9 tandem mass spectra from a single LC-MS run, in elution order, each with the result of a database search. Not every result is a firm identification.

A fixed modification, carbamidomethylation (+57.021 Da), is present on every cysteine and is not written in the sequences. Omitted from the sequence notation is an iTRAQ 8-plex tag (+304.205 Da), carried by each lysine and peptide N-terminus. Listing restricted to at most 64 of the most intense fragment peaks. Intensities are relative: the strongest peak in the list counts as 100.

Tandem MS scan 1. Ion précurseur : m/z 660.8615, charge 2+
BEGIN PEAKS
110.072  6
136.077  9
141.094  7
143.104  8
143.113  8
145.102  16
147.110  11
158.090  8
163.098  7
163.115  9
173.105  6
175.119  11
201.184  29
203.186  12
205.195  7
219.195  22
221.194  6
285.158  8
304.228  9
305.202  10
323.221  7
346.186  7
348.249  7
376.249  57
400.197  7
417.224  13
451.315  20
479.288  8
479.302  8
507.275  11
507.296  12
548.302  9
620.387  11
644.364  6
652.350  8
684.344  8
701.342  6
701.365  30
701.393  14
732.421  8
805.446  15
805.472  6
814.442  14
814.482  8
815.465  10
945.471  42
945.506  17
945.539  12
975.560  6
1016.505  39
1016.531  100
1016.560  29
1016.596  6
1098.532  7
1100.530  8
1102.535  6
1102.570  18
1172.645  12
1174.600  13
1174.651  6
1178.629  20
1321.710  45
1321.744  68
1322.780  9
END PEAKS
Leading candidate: AMIGQVAGGGR, probability 99%
Labelled peaks:
158.09	y1-NH3
175.12	y1
346.19	y4
348.25	a1
376.25	b1
400.20	y5-NH3
417.22	y5
479.30	a2
507.30	b2
652.35	precursor-NH3++
684.34	y8-NH3
701.37	y8
805.45	b5
814.44	y9
945.51	y10
975.56	b7

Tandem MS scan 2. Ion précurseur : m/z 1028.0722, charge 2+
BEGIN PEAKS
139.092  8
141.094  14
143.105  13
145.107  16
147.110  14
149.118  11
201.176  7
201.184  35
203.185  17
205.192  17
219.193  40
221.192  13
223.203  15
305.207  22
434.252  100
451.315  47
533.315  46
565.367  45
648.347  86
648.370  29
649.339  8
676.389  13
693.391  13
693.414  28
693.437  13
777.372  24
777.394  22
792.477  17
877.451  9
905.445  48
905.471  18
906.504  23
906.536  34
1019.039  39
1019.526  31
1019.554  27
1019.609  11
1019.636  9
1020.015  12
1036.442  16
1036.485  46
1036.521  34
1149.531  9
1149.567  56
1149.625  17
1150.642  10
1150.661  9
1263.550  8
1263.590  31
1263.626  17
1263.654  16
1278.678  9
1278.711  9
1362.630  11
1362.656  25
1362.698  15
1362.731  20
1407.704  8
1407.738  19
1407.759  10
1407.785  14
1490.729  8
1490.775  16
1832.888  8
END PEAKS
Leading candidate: EVDEQMINVQNK, probability 65%; else EVDEQMLNVQNK, probability 35%
Mass alone cannot separate the I and L versions.
Labelled peaks for the first candidate:
434.25	b1
451.32	y1
533.32	b2
565.37	y2
648.35	b3
676.39	y3-NH3
693.41	y3
777.39	b4
792.48	y4
877.45	a5
905.45	b5
906.54	y5
1019.04	precursor-H2O++
1019.55	precursor-NH3++
1019.61	y6
1036.49	b6
1149.57	b7
1150.66	y7
1263.63	b8
1278.71	y8
1362.70	b9
1407.76	y9
1490.73	b10

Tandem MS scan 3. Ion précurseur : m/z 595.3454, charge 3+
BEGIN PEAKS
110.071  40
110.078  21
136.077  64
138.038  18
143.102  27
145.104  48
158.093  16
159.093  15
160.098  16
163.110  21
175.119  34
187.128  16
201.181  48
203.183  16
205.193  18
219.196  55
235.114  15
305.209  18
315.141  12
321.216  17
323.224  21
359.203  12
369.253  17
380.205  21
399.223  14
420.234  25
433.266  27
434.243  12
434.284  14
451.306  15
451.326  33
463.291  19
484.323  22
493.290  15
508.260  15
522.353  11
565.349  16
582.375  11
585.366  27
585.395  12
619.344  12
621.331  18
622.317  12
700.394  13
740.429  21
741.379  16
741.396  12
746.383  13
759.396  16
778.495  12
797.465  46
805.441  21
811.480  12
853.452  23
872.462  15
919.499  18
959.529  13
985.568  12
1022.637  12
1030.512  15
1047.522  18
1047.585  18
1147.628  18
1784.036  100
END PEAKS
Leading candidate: KQNALLEFGR, probability 90%
Labelled peaks:
158.09	y1-NH3
175.12	y1
359.20	y6-NH3++
508.26	y4
582.38	b5++
621.33	y5
805.44	y7
919.50	y8
1030.51	y9-NH3

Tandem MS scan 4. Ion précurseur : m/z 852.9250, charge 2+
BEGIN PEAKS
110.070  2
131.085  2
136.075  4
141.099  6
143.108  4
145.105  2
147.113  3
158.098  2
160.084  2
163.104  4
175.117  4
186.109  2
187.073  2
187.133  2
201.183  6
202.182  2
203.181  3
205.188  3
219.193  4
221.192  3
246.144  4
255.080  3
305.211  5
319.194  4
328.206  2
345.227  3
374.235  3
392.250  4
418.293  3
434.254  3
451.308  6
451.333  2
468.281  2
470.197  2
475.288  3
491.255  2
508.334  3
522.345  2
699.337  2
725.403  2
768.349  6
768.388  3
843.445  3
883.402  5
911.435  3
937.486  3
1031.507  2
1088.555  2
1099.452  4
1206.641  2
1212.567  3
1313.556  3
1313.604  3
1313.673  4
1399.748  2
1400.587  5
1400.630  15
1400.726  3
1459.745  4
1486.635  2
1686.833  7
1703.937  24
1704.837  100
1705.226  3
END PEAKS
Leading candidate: STISEDMYEGIR, probability 90%
Labelled peaks:
136.08	immonium Y
175.12	y1
328.21	y3-NH3
345.23	y3
392.25	b1
475.29	b2-H2O
768.39	y6
883.40	y7
937.49	b6
1099.45	y9
1212.57	y10
1313.60	y11

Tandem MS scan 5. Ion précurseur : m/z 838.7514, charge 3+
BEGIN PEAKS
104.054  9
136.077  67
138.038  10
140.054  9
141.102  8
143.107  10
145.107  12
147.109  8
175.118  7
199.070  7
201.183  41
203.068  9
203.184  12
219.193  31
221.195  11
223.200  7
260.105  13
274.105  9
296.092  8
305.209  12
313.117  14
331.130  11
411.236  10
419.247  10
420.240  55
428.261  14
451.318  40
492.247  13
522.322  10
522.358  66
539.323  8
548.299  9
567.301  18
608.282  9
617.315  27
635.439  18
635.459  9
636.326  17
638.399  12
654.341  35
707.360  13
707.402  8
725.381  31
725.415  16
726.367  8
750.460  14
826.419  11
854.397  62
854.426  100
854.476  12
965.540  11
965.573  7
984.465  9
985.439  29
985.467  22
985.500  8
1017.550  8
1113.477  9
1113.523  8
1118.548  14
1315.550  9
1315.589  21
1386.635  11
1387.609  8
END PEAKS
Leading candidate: DFSAEMQSDAYQSDIAK, probability 99%
Labelled peaks:
104.05	immonium M
136.08	immonium Y
203.07	int SD
260.11	int MQ
274.11	int SDA
419.25	y5++
420.24	b1
451.32	y1
522.36	y2
539.32	a2
567.30	b2
635.44	y3
636.33	b3-H2O
654.34	b3
707.36	b4-H2O
725.38	b4
750.46	y4
854.43	b5
965.57	y6
985.47	b6
1113.52	b7
1315.59	b9
1386.64	b10

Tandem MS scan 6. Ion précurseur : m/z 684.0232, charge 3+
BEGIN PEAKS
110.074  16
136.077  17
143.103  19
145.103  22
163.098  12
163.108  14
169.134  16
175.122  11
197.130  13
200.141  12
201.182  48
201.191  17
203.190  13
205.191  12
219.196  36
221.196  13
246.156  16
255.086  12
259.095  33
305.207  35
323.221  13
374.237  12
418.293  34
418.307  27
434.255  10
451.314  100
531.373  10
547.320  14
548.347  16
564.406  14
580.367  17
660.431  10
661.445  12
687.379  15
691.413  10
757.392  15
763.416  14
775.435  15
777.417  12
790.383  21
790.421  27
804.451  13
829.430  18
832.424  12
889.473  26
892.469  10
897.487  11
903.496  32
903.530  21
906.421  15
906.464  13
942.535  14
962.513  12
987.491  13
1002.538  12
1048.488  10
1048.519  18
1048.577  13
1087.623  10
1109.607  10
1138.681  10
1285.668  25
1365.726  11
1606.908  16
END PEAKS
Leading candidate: SVGNDEAALVNEASLTR, probability 90%
Labelled peaks:
175.12	y1
547.32	y5
548.35	b3
777.42	b5
790.42	y7
889.47	y8
906.46	b6
1002.54	y9
1048.52	b8

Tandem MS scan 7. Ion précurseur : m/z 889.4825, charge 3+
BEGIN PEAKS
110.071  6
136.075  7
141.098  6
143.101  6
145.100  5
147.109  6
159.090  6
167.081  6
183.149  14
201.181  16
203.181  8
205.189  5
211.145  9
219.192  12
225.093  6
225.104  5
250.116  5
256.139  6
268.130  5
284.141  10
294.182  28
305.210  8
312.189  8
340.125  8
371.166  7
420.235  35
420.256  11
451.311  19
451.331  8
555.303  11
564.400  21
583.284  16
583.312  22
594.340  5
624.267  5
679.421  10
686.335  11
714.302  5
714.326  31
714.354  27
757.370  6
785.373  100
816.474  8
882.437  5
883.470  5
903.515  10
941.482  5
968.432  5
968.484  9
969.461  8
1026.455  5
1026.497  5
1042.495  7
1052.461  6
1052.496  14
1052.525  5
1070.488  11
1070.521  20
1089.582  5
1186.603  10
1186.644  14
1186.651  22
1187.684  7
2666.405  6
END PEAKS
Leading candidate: DYMAPSTPITVPWSHDLK, probability 99%
Labelled peaks:
110.07	immonium H
136.08	immonium Y
159.09	immonium W
183.15	int PI-CO
211.15	int PI
294.18	int TPI-H2O
305.21	whole tag
312.19	int TPI
340.13	int SHD
420.24	b1
451.31	y1
555.30	a2
564.40	y2
583.31	b2
679.42	y3
686.34	a3
714.35	b3
785.37	b4
816.47	y4
882.44	b5
883.47	precursor-H2O+++
903.52	y5
969.46	b6
1052.50	b7-H2O
1070.52	b7
1089.58	y6
1186.65	y7
2666.41	precursor

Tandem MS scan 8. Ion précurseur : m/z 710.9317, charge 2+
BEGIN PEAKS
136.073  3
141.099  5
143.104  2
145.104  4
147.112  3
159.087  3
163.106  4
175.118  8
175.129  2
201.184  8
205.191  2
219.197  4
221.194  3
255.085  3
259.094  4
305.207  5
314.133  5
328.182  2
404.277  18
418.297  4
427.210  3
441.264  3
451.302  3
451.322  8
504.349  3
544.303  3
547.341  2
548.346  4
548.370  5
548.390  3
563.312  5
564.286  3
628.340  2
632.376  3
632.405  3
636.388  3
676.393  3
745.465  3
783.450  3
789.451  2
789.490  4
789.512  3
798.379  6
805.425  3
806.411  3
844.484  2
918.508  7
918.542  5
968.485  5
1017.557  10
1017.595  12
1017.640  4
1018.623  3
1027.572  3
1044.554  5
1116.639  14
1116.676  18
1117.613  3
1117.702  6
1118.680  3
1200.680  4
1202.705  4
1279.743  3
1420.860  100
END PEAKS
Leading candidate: VVELISSTLR, probability 90%
Labelled peaks:
175.12	y1
404.28	b1
563.31	y5
676.39	y6
745.47	b4
789.49	y7
918.54	y8
1017.60	y9
1420.86	precursor
Apparently also in the isolation window: IEEELGSVAVYAGANFR (3+, m/z 710.37): b2 547.34, y5 564.29, b4 805.43, b5 918.51, y9 968.49

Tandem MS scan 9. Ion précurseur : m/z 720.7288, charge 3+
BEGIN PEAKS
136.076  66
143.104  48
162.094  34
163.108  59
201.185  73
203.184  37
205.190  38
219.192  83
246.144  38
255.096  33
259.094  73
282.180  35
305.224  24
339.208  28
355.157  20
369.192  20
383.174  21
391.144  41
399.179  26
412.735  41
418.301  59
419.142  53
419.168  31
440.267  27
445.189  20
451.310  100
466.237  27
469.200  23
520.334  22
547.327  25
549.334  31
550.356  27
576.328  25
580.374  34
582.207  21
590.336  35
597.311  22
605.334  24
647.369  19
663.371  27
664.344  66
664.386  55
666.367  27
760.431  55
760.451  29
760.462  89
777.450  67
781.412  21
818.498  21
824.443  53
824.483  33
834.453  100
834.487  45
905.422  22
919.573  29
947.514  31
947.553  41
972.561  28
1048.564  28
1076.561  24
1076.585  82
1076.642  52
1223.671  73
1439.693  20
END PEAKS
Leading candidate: LMDLGLEFIPM[Oxidation]EK, probability 99%
Labelled peaks:
412.74	y4++
418.30	b1
451.31	y1
549.33	b2
760.45	y4-CH4SO
777.45	b4
824.44	y4
834.45	b5
947.55	b6
1076.59	b7
1223.67	b8

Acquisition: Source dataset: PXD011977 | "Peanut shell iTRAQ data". The analysed material came from Arachis hypogaea. Experimental condition: run type: fraction series; material: shell; extract: high-pH reversed-phase peptide fraction; itraq channels: mixed treatment conditions. Digest: trypsin. Spectra were acquired on TripleTOF 5600.